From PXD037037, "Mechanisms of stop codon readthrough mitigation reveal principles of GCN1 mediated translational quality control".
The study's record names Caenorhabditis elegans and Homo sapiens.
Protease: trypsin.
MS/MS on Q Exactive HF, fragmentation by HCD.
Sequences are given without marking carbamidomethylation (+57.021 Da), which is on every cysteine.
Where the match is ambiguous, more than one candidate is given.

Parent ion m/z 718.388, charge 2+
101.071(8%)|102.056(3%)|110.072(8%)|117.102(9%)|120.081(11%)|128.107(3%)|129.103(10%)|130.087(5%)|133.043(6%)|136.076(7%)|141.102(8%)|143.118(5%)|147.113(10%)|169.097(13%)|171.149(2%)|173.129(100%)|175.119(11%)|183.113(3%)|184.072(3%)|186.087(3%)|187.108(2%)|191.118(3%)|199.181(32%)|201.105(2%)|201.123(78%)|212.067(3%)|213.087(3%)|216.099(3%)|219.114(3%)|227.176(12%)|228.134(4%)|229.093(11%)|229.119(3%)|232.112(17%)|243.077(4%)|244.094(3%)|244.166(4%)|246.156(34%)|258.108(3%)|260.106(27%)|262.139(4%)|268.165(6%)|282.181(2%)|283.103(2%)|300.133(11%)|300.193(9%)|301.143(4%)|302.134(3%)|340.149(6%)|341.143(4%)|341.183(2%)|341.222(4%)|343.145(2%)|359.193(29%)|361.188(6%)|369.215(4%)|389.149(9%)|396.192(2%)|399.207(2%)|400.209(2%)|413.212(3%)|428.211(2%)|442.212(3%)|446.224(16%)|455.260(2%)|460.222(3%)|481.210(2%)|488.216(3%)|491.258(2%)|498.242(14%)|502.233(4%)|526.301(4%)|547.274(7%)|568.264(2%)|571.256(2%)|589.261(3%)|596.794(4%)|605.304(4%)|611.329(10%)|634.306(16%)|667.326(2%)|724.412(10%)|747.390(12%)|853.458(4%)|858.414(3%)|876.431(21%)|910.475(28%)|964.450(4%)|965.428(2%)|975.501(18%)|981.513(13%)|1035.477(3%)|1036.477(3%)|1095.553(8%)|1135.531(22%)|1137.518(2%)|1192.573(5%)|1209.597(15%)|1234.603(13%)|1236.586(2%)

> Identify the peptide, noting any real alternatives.
LINNAGELLHDAR
Chance of being right: 99%

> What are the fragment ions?
ion	m/z
E immonium	102.056
H immonium	110.072
y1	175.119
a2	199.181
b2	227.176
y2	246.156
int AGE	258.108
int NNA	300.133
b3	341.222
y3	361.188
int INNA	413.212
b4	455.260
y9²⁺	491.258
y4	498.242
b5	526.301
y11-NH3²⁺	596.794
y11²⁺	605.304
y5	611.329
y6	724.412
y7	853.458
y8	910.475
y9	981.513
y10	1095.553
y11-NH3	1192.573
y11	1209.597
Likely co-fragmented peptide: TVVCVELSTSPDK, charge 2, m/z 717.86; its peaks: y1 147.113, b2 201.123, y2 262.139, b3 300.193, y3 359.193, y4 446.224, b4 460.222, y5 547.274, y6 634.306, y7 747.390, y8 876.431, y9 975.501, y10 1135.531, y11 1234.603